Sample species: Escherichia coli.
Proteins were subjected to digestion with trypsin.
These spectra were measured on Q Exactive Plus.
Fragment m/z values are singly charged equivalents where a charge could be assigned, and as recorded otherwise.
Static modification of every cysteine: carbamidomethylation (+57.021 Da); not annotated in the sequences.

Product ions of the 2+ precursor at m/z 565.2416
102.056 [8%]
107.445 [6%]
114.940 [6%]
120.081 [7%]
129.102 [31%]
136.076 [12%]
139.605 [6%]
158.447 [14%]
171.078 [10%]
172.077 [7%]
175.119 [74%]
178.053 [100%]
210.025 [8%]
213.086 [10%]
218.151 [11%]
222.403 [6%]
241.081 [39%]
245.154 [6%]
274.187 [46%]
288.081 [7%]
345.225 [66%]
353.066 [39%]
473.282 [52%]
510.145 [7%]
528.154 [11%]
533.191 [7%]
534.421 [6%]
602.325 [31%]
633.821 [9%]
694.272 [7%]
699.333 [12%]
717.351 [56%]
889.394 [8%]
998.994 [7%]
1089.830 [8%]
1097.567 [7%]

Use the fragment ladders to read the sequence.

Precursor at m/z 565.2416 and 2+, hence neutral mass 1128.469 Da.

y series, read from the C-terminus, beginning at water plus a proton (19.018):
y1 175.119: +156.101 = R
y2 274.187: +99.068 = V
y3 345.225: +71.038 = A
y4 473.282: +128.057 = Q
y5 602.325: +129.043 = E
y6 717.351: +115.026 = D
y8 889.394: +172.043 = maybe D + G; order not shown
Going from the last y ion to the whole peptide (MH+): 240.08 = a gap, not read here

Take a proton (1.007) as the start and read the b series from the N-terminus:
b? 241.081: +240.074 = a gap, not read here
b? 528.154: +287.073 = a gap, not read here

The steps fix [240.074 Da][172.043 Da]DEQAVR, where a mass stands for residues that they leave open.

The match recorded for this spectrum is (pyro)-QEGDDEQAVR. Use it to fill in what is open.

Gap 240.074 -> (pyro)-QE (240.075)
Gap 172.043 -> GD (172.048)
The peptide's calculated mass is 1128.468 Da.

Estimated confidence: firm, 99%
Fragment ions: {"y1": 175.119, "y2": 274.187, "y3": 345.225, "y4": 473.282, "y5": 602.325, "y6": 717.351, "y8": 889.394, "b2": 241.081, "b5": 528.154, "b5-H2O": 510.145, "a2": 213.086, "int(GDD)": 288.081, "imm E": 102.056}